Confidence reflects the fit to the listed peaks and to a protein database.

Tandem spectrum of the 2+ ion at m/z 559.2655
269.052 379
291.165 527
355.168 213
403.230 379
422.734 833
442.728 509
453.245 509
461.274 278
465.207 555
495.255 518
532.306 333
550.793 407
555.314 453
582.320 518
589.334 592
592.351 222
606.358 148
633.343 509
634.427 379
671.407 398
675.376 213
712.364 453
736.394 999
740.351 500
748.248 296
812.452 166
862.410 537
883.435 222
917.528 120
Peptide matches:
  SFM[+15.9949]FGGLASGK [high, 90%]
Elemental formula: C50H76N12O15S
Theoretical neutral mass: 1116.5274 Da
Cleavages seen: 4 of 10
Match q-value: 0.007
Protein match: 3-phosphoshikimate 1-carboxyvinyltransferase (aroA, P0C100)
Organism: Brucella abortus
Observed mass: 1116.516 Da
Residues whose order the peaks leave open: S1-F2, F4-G5, G6-A8, S9-K11
What each peak is: y3 291.165 | y6 532.306 | y8 736.394 | y9 883.435

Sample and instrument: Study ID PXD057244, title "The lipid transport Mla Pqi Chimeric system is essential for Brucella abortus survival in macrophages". The origin of the sample is Brucella abortus. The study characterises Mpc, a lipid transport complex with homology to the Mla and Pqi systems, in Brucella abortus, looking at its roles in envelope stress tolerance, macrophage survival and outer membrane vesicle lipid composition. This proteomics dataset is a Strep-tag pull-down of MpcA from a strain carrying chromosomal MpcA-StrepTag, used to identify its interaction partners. Experimental condition: material: cell lysate; extract: Strep-tag affinity pull-down of MpcA (MagStrep XT beads). Enzyme used for proteolysis: trypsin. Measured on timsTOF Pro.